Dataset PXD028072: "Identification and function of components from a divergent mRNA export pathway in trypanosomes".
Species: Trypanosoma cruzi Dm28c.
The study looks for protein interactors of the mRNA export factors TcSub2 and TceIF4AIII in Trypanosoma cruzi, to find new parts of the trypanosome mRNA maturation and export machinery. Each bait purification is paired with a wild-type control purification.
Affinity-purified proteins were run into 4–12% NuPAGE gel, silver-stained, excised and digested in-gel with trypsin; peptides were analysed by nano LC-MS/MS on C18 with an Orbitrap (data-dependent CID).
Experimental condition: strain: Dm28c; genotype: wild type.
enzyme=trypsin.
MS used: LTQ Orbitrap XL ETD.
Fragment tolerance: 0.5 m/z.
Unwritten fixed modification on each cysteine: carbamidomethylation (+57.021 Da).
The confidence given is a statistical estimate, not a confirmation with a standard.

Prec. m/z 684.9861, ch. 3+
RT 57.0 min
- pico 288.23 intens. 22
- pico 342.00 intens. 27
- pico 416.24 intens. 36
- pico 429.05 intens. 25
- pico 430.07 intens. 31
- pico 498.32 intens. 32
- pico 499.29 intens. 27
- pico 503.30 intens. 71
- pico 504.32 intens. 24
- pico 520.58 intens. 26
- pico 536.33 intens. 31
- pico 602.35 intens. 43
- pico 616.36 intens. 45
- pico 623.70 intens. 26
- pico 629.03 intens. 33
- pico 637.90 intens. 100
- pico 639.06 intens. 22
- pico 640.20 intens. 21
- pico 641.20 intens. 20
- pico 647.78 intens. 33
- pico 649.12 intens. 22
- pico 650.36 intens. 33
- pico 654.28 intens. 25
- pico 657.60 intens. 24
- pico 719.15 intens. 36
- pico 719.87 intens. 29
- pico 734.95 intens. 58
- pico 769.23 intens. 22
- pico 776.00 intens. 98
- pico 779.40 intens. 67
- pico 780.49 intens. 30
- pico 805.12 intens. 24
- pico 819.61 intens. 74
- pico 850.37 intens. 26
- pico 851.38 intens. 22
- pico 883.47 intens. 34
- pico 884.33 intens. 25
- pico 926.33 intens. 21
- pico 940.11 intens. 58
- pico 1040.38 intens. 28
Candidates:
#1 HVCDAGDDVAYAYLSQLR - 99%
Calculated monoisotopic mass: 2051.9371 Da; Precursor error: -0.3 ppm; Share of listed intensity explained: 56%; Bonds covered: 8 of 17; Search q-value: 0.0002; From protein: ARM-like helical domain-containing protein (TCDM_01035, V5BAD3); Protein's organism: Trypanosoma cruzi; Observed mass: 2051.936 Da
Marked peaks: 637.90 is b12²⁺, 776.00 is b14²⁺, 819.61 is b15²⁺, 503.30 is y4, 779.40 is y6, 940.11 is b17²⁺, 616.36 is y5, 602.35 is b11²⁺, 719.15 is b13²⁺, 416.24 is y3, 883.47 is b16²⁺, 780.49 is y6 13C, 1040.38 is b10, 850.37 is y7, 520.58 is b10²⁺, 504.32 is y4 13C, 288.23 is y2